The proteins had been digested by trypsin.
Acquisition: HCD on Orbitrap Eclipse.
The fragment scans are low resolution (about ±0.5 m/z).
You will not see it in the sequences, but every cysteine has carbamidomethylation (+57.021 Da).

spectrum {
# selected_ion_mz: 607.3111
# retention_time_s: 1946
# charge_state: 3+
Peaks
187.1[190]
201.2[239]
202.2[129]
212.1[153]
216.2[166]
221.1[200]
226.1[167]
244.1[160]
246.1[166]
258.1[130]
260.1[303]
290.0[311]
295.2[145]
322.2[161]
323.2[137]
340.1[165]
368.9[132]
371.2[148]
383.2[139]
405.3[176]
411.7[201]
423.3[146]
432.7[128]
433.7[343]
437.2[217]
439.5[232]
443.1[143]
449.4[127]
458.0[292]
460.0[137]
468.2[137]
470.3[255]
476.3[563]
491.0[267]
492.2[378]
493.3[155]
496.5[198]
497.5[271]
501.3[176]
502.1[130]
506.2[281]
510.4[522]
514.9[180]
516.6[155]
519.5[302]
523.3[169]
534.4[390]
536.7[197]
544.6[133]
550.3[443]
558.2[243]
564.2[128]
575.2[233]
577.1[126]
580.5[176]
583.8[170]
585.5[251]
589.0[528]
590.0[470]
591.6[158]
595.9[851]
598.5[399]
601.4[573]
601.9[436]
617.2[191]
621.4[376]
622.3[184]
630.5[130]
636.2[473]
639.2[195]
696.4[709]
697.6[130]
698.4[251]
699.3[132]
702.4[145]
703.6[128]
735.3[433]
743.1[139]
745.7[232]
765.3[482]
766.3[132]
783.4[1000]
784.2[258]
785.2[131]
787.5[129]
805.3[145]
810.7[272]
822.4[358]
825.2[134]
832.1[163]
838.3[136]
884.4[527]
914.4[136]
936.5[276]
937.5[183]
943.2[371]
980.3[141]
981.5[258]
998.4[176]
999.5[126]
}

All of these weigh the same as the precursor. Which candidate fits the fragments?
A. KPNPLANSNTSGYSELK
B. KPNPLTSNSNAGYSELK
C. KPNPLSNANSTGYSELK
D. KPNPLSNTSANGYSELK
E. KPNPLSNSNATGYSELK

A = KPNPLANSNTSGYSELK. Matching the b and y ions to the spectrum gives 20 for A, 12 for B, 16 for C, 14 for D and 12 for E.

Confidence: 99%
Peaks accounted for:
y2+ +LK: 260.1
y4+ +SE: 476.3
y6+ +GY: 696.4
y7+ +S: 783.4
y8+ +T: 884.4
y9+ +N: 998.4
y12++ +ANS: 636.2
b2+ +KP: 226.1
b3+ +N: 340.1
b4+ +P: 437.2
b5+ +L: 550.3
b6+ +A: 621.4
b7+ +N: 735.3
b8+ +S: 822.4
b8++: 411.7
b9+ +N: 936.5
b10++ +T: 519.5
y3-H2O+: 371.2
b3-H2O+: 322.2
b10-H2O++: 510.4
parent-H2O+++: 601.4
y7+ 13C: 784.2
b9+ 13C: 937.5
y9+ 13C: 999.5